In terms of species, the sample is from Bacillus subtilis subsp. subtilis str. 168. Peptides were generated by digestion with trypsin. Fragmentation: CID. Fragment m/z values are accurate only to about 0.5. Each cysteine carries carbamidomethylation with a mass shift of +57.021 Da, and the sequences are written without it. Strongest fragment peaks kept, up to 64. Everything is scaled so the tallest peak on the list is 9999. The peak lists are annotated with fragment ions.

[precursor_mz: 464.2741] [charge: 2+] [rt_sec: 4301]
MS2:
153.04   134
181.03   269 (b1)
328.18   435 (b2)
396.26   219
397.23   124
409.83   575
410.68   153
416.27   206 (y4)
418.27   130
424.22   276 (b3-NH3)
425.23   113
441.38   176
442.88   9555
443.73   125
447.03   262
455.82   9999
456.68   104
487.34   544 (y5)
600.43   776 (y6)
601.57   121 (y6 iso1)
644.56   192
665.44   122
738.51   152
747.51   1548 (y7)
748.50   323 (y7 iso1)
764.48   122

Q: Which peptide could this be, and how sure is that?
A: [Carbamyl]-HFIAGIVK - 90%

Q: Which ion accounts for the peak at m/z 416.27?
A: Ion y4 is the peak at m/z 416.27: the last 4 residues (GIVK), charge 1+.

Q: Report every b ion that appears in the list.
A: b1 and b2.

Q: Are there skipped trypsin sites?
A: The peptide contains none.

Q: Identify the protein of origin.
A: Glutamine synthetase (glnA, P12425), residues 273 to 280.